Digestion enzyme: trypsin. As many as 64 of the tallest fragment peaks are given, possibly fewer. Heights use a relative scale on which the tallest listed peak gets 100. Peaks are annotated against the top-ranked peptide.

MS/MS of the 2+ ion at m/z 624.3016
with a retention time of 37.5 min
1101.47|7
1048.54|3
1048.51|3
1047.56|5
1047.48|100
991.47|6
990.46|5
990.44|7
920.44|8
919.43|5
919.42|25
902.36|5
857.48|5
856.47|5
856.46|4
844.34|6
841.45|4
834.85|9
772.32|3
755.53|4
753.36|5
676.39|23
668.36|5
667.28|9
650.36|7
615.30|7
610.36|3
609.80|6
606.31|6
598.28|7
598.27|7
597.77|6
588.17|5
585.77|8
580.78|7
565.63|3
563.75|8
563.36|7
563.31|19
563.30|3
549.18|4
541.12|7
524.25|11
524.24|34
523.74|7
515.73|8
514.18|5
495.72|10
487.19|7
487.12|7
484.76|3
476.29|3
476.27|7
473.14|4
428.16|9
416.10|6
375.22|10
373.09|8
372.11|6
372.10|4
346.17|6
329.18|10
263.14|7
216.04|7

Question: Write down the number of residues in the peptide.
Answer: Residues: 11.

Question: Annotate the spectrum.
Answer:
Imm-Y(ph): 216.04
b4: 329.18
y3: 375.22
internal-AY[Phospho]I: 428.16
y4: 476.27
y8^2+: 495.72
y9-NH3^2+: 515.73
y9^2+: 524.24
y5: 563.31
y10^2+: 580.78
precursor-H2O^2+: 615.30
b6-H2O: 667.28
y6: 676.39
b7: 772.32
y7: 919.42
y8: 990.46
y8 13C: 991.47
y9: 1047.48
b10: 1101.47

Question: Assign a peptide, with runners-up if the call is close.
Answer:
- SLGAY[Phospho]ISTLDK (0.99)

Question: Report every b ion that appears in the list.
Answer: b4, b7 and b10.